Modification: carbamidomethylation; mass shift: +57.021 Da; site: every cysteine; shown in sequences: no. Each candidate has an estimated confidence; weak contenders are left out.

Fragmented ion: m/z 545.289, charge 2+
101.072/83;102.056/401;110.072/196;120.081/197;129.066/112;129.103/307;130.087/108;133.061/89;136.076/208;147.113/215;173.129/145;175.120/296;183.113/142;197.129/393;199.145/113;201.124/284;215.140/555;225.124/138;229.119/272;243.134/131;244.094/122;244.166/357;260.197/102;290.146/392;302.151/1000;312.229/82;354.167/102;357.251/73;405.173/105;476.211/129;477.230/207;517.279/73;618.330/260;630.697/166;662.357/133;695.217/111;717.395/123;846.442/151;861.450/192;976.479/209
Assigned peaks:
- 147.113: y1
- 260.197: y2
- 662.357: y5
- 861.450: y7
- 976.479: y8
- 229.119: b2
- 129.103: y1-H2O
- 130.087: y1-NH3
- 201.124: a2
- 101.072: imm(Q)
- 102.056: imm(E)
Likeliest peptide: IDAQCLEIK - confident, 99%
Molecular formula: C46H80N12O16S | Calculated monoisotopic mass: 1088.5536 Da | Intensity explained: 27% | Backbone bonds with an ion: 5 of 8 | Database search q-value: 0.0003 | Stretches of unproven order: A3-Q4, C5-E7

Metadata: For digestion, trypsin was used. Instrument: Q Exactive, HCD.